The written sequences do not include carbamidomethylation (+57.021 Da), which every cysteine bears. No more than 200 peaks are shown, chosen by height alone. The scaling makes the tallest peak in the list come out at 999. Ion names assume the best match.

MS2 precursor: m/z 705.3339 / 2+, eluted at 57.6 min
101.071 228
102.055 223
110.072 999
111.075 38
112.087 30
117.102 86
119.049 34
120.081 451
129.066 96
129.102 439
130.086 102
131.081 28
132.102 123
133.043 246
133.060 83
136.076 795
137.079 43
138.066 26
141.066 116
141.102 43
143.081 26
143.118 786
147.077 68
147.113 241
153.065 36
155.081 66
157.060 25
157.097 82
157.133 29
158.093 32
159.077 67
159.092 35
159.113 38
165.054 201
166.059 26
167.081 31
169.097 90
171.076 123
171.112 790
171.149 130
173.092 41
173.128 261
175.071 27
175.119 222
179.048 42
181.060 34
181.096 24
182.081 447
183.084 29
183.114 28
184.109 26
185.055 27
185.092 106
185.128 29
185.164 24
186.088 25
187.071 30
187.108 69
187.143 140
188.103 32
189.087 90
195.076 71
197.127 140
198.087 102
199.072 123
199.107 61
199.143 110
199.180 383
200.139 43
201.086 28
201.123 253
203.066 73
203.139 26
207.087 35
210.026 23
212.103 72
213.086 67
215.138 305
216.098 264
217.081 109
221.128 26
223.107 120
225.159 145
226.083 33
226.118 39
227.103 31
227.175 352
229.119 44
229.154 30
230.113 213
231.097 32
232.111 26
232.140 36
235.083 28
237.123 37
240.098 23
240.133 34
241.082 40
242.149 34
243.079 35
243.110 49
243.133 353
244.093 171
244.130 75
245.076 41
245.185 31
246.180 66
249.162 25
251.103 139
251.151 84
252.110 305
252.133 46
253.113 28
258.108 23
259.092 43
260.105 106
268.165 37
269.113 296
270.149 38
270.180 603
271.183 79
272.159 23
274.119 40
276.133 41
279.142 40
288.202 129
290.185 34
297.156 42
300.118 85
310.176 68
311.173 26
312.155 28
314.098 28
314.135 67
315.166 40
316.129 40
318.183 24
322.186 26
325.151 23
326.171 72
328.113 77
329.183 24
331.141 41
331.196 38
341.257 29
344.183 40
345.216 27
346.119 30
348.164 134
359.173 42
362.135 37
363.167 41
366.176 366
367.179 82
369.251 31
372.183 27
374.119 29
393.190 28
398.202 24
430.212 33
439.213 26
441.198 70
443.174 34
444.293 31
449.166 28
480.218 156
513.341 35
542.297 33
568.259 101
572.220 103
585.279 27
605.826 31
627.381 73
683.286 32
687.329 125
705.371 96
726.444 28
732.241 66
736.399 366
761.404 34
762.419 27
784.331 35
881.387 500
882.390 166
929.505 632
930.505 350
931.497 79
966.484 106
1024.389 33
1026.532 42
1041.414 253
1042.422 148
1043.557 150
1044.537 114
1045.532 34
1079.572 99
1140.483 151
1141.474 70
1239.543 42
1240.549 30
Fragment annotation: y1 (147.113), y2 (310.176), y3 (439.213), y4 (568.259), y5 (683.286), y6 (784.331), y7 (881.387), y7^2 (441.198), y8 (1041.414), y9 (1140.483), y10 (1239.543), b2 (171.112), b3 (270.180), b4 (369.251), y1-H2O (129.102), y1-NH3 (130.086), y8-NH3 (1024.389), a2 (143.118), a4 (341.257), int(PTD) (314.135), int(VVC) (359.173), int(DEE) (374.119), int(PTDE) (443.174), int(PTDEE) (572.220), Imm-E (102.055), Imm-C(cam) (133.043), Imm-Y (136.076), Imm-Y 13C (137.079), b3 13C (271.183), y7 13C (882.390), y8 13C (1042.422), y10 13C (1240.549)
Putative peptide: AVVVCPTDEEYK - very high
Modifications: only the fixed ones
Molecular formula: C61H96N14O22S
From protein: Heterogeneous nuclear ribonucleoprotein U isoform X1 (hnrnpua, E7F3J2)
Observed mass: 1408.653 Da

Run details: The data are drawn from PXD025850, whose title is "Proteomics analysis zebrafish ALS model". Sampled organism(s): Danio rerio. Sample details: material: whole larvae; time: 6 days post fertilization. enzyme=trypsin. The experiment used Q Exactive as its mass spectrometer.